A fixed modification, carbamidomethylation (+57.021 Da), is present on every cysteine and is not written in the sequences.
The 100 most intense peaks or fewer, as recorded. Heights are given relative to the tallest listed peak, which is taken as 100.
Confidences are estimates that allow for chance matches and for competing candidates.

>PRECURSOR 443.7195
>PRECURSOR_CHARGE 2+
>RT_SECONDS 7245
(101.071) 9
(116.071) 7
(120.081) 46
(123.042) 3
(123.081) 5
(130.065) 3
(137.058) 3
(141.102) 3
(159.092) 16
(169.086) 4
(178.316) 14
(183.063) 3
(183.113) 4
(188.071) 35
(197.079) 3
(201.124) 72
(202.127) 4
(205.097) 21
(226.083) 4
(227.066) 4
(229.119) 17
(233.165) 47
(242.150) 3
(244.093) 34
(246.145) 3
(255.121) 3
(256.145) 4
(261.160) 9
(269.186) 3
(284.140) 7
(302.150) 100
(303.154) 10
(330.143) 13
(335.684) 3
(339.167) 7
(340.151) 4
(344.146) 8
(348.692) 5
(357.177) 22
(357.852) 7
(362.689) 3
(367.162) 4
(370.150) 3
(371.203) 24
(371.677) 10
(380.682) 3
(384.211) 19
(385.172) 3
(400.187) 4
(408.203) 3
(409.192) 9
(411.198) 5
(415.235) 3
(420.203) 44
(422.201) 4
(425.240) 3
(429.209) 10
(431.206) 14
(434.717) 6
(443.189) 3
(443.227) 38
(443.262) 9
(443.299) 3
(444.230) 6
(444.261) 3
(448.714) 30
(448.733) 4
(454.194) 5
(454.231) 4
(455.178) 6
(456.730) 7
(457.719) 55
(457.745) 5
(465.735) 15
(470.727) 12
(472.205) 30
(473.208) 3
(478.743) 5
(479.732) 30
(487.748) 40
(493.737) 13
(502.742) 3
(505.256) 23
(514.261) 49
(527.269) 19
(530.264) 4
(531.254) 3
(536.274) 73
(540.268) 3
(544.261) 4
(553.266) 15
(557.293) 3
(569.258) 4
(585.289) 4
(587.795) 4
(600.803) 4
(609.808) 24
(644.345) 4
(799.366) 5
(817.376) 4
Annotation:
mz,ion
101.071,immonium Q
159.092,immonium W
201.124,a2
202.127,a2 isotope
205.097,y1
229.119,b2
284.140,y2-H2O
302.150,y2
303.154,y2 isotope
339.167,b3-H2O
340.151,b3-NH3
357.177,b3
415.235,y3
434.717,prec-H2O++
454.194,b4-H2O
454.231,int. QDLP
455.178,b4-NH3
472.205,b4
473.208,b4 isotope
530.264,y4
557.293,a5
585.289,b5
Suggested sequence: DLQDLPW
Reliability: secure, 99%
Mods: none | Monoisotopic mass: 885.4232 Da | Explained intensity: 27% | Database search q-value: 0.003 | Organism: Homo sapiens | Measured neutral mass: 885.424 Da | Termini: one end was not made by the enzyme

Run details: organism=Homo sapiens. Conditions of this sample: method: Orbitrap Fusion Lumos, chymotrypsin digest, EThcD. Peptides were produced with chymotrypsin as the protease. How were the ions fragmented? By HCD.